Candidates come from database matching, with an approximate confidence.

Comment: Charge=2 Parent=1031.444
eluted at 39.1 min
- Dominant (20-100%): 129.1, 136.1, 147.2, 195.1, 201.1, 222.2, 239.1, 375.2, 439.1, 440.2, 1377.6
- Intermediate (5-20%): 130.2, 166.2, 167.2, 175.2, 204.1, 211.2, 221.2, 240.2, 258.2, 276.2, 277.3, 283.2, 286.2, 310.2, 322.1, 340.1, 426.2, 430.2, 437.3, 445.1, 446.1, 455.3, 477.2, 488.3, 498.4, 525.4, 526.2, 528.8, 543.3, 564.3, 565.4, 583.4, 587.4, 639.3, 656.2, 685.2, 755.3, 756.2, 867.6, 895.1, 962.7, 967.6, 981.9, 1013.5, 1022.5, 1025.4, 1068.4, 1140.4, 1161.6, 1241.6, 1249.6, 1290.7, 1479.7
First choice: unassigned
Neutral mass: 2060.873 Da

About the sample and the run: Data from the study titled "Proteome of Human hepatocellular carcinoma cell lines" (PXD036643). Species of origin: Homo sapiens. Sample conditions: run type: fraction series; strain: HCCLM3; material: cultured cells; health: hepatocellular carcinoma; medium: DMEM with 10% fetal bovine serum; extract: whole-cell lysate tryptic peptides, high-pH reversed-phase fractionated; fraction: 1. Enzyme: trypsin. Instrument and fragmentation method: Q Exactive HF, HCD. Fragments were measured at unit resolution, so match them within 0.5 m/z.